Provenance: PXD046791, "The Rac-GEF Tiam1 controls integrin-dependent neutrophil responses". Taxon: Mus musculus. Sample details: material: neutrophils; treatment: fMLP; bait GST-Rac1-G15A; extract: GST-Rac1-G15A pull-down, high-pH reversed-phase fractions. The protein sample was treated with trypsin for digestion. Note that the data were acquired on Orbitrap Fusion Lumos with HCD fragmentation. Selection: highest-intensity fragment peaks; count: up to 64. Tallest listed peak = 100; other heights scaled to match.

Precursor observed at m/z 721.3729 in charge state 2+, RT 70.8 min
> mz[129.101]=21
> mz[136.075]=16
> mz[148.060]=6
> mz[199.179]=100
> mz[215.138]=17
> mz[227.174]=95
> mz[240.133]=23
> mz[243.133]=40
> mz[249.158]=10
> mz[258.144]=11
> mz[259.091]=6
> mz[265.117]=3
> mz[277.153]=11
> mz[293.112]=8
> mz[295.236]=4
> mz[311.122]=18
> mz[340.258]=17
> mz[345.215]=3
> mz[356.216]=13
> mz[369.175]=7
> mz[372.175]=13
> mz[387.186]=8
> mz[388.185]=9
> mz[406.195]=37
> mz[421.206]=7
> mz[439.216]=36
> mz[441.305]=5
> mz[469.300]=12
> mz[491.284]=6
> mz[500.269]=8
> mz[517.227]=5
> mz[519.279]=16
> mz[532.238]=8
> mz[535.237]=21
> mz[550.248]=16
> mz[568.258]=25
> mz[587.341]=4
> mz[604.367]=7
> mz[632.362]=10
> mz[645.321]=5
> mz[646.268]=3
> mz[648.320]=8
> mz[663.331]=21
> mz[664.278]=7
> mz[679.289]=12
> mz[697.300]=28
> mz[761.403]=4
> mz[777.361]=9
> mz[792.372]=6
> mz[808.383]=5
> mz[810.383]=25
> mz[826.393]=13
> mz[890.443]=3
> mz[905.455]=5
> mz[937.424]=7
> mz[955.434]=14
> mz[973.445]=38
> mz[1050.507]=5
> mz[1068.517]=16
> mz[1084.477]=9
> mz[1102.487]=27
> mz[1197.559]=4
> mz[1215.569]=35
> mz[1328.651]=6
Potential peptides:
#1 LLLEYLEEKYE, probability 99%
Chemical formula: C68H104N12O22; Calculated mass: 1440.7388 Da; Matched intensity: 83%; Bonds covered: 10 of 10; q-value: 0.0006; From protein: Glutathione S-transferase class-mu 26 kDa isozyme (P08515); Species: Schistosoma japonicum; Precursor neutral mass: 1440.731 Da
Assigned peaks:
> mz[129.101]=21 unassigned
> mz[136.075]=16 Imm-Y
> mz[148.060]=6 y1
> mz[199.179]=100 a2
> mz[215.138]=17 int. LE-CO
> mz[227.174]=95 b2
> mz[240.133]=23 int. EK-H2O
> mz[243.133]=40 int. LE
> mz[249.158]=10 int. YL-CO
> mz[258.144]=11 int. EK
> mz[259.091]=6 int. EE
> mz[265.117]=3 unassigned
> mz[277.153]=11 int. YL
> mz[293.112]=8 y2-H2O
> mz[295.236]=4 unassigned
> mz[311.122]=18 y2
> mz[340.258]=17 b3
> mz[345.215]=3 unassigned
> mz[356.216]=13 int. LLE
> mz[369.175]=7 int. EEK-H2O
> mz[372.175]=13 int. LEE
> mz[387.186]=8 int. EEK
> mz[388.185]=9 int. LEY-H2O
> mz[406.195]=37 int. LEY
> mz[421.206]=7 y3-H2O
> mz[439.216]=36 y3
> mz[441.305]=5 a4
> mz[469.300]=12 b4
> mz[491.284]=6 unassigned
> mz[500.269]=8 int. LEEK
> mz[517.227]=5 unassigned
> mz[519.279]=16 int. LLEY
> mz[532.238]=8 unassigned
> mz[535.237]=21 int. EYLE
> mz[550.248]=16 y4-H2O
> mz[568.258]=25 y4
> mz[587.341]=4 unassigned
> mz[604.367]=7 a5
> mz[632.362]=10 b5
> mz[645.321]=5 unassigned
> mz[646.268]=3 unassigned
> mz[648.320]=8 unassigned
> mz[663.331]=21 unassigned
> mz[664.278]=7 unassigned
> mz[679.289]=12 y5-H2O
> mz[697.300]=28 y5
> mz[761.403]=4 unassigned
> mz[777.361]=9 unassigned
> mz[792.372]=6 y6-H2O
> mz[808.383]=5 unassigned
> mz[810.383]=25 y6
> mz[826.393]=13 unassigned
> mz[890.443]=3 unassigned
> mz[905.455]=5 unassigned
> mz[937.424]=7 unassigned
> mz[955.434]=14 y7-H2O
> mz[973.445]=38 y7
> mz[1050.507]=5 unassigned
> mz[1068.517]=16 unassigned
> mz[1084.477]=9 y8-H2O
> mz[1102.487]=27 y8
> mz[1197.559]=4 y9-H2O
> mz[1215.569]=35 y9
> mz[1328.651]=6 y10